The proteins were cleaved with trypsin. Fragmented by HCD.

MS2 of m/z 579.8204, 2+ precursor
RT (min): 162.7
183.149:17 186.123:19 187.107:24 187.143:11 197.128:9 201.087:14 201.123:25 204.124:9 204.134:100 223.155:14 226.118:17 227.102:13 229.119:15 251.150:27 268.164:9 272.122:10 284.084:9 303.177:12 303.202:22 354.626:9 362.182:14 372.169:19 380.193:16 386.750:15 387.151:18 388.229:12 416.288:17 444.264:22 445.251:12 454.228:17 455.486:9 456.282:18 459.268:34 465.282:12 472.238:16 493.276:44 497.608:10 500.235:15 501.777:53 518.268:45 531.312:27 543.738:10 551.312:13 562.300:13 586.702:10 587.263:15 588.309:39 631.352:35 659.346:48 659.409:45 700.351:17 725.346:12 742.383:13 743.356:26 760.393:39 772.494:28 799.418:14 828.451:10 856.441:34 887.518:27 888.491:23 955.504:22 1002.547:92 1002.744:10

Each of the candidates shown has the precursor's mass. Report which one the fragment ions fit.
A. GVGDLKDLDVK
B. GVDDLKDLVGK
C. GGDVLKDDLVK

B, namely GVDDLKDLVGK. Looking at matched b and y ions, we get 3 for A, 18 for B and 2 for C.

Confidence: 99%
Peak assignments:
186.123  y2-H2O
187.107  y2-NH3
201.123  int(DL-CO)
204.134  y2
229.119  int(DL)
272.122  b3
303.202  y3
386.750  y7^2+
387.151  b4
416.288  y4
444.264  y8^2+
456.282  int(KDLV)
472.238  a5
500.235  b5
501.777  y9^2+
531.312  y5
551.312  y10^2+
659.409  y6
725.346  b7-H2O
743.356  b7
772.494  y7
828.451  a8
856.441  b8
887.518  y8
955.504  b9
1002.547  y9